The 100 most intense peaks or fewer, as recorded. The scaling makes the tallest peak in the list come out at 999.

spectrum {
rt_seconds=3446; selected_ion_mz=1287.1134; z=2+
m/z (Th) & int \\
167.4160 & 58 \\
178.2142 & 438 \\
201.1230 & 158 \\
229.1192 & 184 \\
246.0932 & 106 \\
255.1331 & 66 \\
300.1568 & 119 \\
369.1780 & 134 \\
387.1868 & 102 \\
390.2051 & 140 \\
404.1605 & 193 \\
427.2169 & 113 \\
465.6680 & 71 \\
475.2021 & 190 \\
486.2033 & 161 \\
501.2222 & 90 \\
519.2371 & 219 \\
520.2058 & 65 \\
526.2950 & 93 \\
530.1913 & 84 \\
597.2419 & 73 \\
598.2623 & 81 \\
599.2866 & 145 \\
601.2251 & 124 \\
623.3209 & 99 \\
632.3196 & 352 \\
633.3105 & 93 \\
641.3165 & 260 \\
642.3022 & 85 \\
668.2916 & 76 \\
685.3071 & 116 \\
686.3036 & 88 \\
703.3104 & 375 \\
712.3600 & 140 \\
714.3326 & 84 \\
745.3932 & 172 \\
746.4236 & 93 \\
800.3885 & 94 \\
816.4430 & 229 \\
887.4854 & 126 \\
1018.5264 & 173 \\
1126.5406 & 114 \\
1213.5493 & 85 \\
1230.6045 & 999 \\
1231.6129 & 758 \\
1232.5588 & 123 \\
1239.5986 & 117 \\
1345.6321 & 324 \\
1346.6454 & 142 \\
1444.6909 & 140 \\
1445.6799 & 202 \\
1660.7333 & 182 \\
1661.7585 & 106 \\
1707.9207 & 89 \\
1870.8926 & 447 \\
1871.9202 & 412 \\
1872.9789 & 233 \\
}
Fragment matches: 201.1230 -> a2, 229.1192 -> b2, 246.0932 -> int(MN), 300.1568 -> b3, 369.1780 -> b4-H2O, 387.1868 -> b4, 390.2051 -> y3, 404.1605 -> int(ASMN), 427.2169 -> int(PLSE), 486.2033 -> int(PDMAA), 501.2222 -> y4-H2O, 519.2371 -> y4, 599.2866 -> int(PDMAAI), 632.3196 -> y5, 641.3165 -> int(PLSEVD), 685.3071 -> b7-H2O, 703.3104 -> b7, 714.3326 -> y13-NH3^2+, 816.4430 -> y7, 887.4854 -> y8, 1018.5264 -> y9, 1230.6045 -> y11, 1231.6129 -> y11 iso1, 1345.6321 -> y12, 1346.6454 -> y12 iso1, 1444.6909 -> y13, 1870.8926 -> y17
Putative peptide: DIASMNAPLSEVDPDMAAIIENEK (near certain)
Modified residues: none; Bond coverage: 13 of 23; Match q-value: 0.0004; Precursor neutral mass: 2572.212 Da

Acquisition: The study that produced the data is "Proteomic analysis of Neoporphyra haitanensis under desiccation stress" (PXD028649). The sample under study is from Pyropia haitanensis. The study asks how the intertidal red alga Neoporphyra haitanensis responds at the protein level to desiccation and rehydration cycling. Thalli were air-dried to set relative water contents and then rehydrated. These runs compare fully hydrated thalli with thalli dried to 5% relative water content, using label-free proteomics. The sample: material: thalli; treatment: desiccation to 5% relative water content. The digestion used trypsin. Instrument: Orbitrap Fusion Lumos (fragmentation by HCD).